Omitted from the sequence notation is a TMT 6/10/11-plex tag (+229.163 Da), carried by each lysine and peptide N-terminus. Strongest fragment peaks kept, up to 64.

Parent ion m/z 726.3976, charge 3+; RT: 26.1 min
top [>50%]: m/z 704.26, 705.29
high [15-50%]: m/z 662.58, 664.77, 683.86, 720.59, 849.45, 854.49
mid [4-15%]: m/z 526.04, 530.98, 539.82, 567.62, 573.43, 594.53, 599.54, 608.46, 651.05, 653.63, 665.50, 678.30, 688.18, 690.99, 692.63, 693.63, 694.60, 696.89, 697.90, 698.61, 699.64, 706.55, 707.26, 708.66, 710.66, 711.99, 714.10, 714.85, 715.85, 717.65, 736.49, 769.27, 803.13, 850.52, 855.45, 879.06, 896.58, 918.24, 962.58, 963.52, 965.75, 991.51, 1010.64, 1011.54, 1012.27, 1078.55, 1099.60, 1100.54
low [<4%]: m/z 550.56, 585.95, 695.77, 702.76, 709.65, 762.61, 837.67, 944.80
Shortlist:
1. LNGPQDHSHLLYSTIPR (99%)
Chemical formula: C94[13C]4H154N27[15N]O28
Mass error: +5.4 ppm
Matched intensity: 28%
Backbone bonds with an ion: 7 of 16
Source protein: Catenin delta-1 (CTNND1, O60716)
Interpreted peaks:
854.49	b6
720.59	p-H2O+++
664.77	b10++
849.45	y7
662.58	y11++
608.46	b9++
962.58	y8
736.49	y6
599.54	b9-H2O++
1099.60	y9
850.52	y7 13C
539.82	b8++
991.51	b7
573.43	y5
855.45	b6 13C
1078.55	b8
1100.54	y9 13C

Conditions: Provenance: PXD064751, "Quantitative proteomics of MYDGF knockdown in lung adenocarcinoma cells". Organism: Homo sapiens. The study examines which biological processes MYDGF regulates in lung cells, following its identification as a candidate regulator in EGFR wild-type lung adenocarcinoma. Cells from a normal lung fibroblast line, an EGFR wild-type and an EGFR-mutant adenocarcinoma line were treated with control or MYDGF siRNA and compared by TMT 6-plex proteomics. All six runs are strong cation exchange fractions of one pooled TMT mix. Digestion: trypsin. Instrument: Orbitrap Fusion Lumos (fragmentation by CID). Fragment masses are of low resolution, good to about 0.5 m/z.